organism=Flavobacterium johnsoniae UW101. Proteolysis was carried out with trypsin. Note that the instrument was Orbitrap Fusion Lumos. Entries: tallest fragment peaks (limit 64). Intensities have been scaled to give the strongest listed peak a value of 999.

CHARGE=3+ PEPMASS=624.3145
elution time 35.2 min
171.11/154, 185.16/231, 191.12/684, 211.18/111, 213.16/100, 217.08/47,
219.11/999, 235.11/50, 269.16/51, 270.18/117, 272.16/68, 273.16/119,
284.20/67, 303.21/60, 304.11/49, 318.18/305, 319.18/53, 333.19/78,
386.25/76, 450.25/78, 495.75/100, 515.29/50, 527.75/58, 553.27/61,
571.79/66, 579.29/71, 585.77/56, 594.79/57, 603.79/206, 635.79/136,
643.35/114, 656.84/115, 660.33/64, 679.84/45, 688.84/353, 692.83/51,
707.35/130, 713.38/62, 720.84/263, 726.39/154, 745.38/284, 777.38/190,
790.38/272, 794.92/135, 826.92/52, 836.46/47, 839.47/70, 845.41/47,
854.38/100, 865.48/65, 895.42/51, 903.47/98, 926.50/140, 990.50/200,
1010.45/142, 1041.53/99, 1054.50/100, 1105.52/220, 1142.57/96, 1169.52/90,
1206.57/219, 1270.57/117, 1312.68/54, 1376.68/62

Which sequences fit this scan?
- FAVLGLTDSLM(+15.99)QEM(+15.99)RK (confidence 99%)

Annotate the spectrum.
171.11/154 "none", 185.16/231 "none", 191.12/684 "a2", 211.18/111 "none", 213.16/100 "none", 217.08/47 "none",
219.11/999 "b2", 235.11/50 "none", 269.16/51 "none", 270.18/117 "int. VLG", 272.16/68 "int. GLT", 273.16/119 "none",
284.20/67 "int. AVL", 303.21/60 "y2", 304.11/49 "int. TDS", 318.18/305 "b3", 319.18/53 "none", 333.19/78 "none",
386.25/76 "y3-CH4SO", 450.25/78 "y3", 495.75/100 "y8-CH4SO++", 515.29/50 "y4-CH4SO", 527.75/58 "y8++", 553.27/61 "none",
571.79/66 "none", 579.29/71 "y4", 585.77/56 "none", 594.79/57 "none", 603.79/206 "y10-CH4SO++", 635.79/136 "y10++",
643.35/114 "y5-CH4SO", 656.84/115 "none", 660.33/64 "none", 679.84/45 "none", 688.84/353 "y12-CH4SO++", 692.83/51 "none",
707.35/130 "y5", 713.38/62 "none", 720.84/263 "y12++", 726.39/154 "none", 745.38/284 "y13-CH4SO++", 777.38/190 "y13++",
790.38/272 "y6-CH4SO", 794.92/135 "y14-CH4SO++", 826.92/52 "y14++", 836.46/47 "none", 839.47/70 "none", 845.41/47 "none",
854.38/100 "y6", 865.48/65 "none", 895.42/51 "none", 903.47/98 "y7-CH4SO", 926.50/140 "none", 990.50/200 "y8-CH4SO",
1010.45/142 "none", 1041.53/99 "none", 1054.50/100 "y8", 1105.52/220 "y9-CH4SO", 1142.57/96 "none", 1169.52/90 "y9",
1206.57/219 "y10-CH4SO", 1270.57/117 "y10", 1312.68/54 "none", 1376.68/62 "y12-CH4SO"

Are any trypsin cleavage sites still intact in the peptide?
1 found, after R15.